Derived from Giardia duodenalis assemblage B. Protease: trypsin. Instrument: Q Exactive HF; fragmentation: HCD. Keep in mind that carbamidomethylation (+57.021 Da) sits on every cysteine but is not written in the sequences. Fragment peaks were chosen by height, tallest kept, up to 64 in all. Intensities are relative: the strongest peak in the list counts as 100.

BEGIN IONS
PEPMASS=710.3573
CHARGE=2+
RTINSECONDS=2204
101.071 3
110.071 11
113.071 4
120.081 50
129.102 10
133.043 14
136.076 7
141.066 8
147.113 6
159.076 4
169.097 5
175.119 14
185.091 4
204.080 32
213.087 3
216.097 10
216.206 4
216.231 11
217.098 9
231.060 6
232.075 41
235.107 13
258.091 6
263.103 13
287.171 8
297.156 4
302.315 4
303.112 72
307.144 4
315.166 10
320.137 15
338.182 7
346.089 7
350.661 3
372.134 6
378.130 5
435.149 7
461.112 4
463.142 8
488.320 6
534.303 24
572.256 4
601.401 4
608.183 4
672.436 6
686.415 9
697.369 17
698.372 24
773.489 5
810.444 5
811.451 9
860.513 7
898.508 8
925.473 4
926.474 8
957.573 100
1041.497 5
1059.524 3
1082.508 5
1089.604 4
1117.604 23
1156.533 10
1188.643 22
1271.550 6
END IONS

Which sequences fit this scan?
CAACPSTAISILR (secure)

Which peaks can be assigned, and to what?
{"957.573": "y9", "303.112": "b3", "232.075": "b2", "204.080": "a2", "1117.604": "y10", "1188.643": "y11", "133.043": "a1", "175.119": "y1", "463.142": "b4", "435.149": "a4", "860.513": "y8", "488.320": "y4", "258.091": "internal CP", "672.436": "y6", "773.489": "y7", "185.091": "internal PS", "601.401": "y5"}
Probably mixed in: FDDDDIYPVYR, 2+, precursor 709.32. Ions: b2 263.103, y2 338.182, b3 378.130, y4 534.303, b5 608.183, y5 697.369, y6 810.444, y7 925.473